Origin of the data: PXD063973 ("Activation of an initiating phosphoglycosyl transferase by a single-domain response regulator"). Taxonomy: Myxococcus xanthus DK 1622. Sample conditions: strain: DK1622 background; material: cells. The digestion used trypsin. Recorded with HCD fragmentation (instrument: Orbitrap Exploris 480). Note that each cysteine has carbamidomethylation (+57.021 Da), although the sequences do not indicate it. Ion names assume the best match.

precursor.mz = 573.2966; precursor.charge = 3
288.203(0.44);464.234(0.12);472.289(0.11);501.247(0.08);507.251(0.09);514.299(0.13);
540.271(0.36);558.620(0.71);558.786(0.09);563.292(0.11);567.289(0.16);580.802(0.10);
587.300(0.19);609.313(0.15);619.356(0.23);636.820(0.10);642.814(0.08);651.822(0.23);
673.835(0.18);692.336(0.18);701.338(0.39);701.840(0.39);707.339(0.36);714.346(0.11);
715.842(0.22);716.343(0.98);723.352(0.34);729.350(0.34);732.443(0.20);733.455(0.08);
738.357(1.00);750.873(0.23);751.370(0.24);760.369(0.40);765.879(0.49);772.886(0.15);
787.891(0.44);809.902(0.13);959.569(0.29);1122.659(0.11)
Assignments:
- y2 +LR, 288.203
- y4 +PE, 514.299
- y10, 1122.659
- y13^2+ +EE(+37.96)T, 760.369
- y13^3+, 507.251
- y14^2+ +V, 809.902
- y14^3+, 540.271
- y13-H2O^2+, 751.370
- precursor-H2O^3+, 567.289
Candidates: {"VVEETPSPILTPELR with a potassium ion in place of a proton (+37.956 Da) (unlocalised)": "40%"}